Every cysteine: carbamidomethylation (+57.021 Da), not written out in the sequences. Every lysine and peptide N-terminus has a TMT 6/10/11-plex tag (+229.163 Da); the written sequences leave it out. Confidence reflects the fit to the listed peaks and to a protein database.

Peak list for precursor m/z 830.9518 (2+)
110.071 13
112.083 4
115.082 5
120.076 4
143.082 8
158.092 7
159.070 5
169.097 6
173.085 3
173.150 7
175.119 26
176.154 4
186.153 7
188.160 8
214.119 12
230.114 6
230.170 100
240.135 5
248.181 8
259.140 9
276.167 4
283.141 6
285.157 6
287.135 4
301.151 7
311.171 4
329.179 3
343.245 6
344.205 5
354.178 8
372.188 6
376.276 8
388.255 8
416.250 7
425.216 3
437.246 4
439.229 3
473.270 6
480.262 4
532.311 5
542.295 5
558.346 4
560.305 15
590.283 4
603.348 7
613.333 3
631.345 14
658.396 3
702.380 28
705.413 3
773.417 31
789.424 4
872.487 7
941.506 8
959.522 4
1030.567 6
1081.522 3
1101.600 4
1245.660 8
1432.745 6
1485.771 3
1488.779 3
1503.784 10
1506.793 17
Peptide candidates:
1. WGSAAAVSAAAAAATR (almost certain)
Share of listed intensity explained: 64%
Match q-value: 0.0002
Taxon: Homo sapiens
Neutral mass: 1659.889 Da
Order taken from the database: none
Fragment assignments: y1-NH3 (158.09), y1 (175.12), AAA internal (214.12), SAA internal (230.11), intact tag (230.17), y2-NH3 (259.14), y2 (276.17), AAAA internal (285.16), GSAA internal (287.14), SAAA internal (301.15), a1 (388.26), b1 (416.25), b2 (473.27), y11 2+ (480.26), a3 (532.31), b3-H2O (542.30), b3 (560.31), a4 (603.35), b4-H2O (613.33), b4 (631.35), b5 (702.38), b6 (773.42), y9 (789.42), b7 (872.49), b8-H2O (941.51), b8 (959.52), b9 (1030.57), b10 (1101.60), y15 (1245.66)

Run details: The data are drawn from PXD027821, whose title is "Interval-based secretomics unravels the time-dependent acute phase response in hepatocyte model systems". Sampled organism(s): Homo sapiens. Sample details: material: secretome (cell culture supernatant). Digestion enzyme: trypsin. The mass spectrometer was Q Exactive.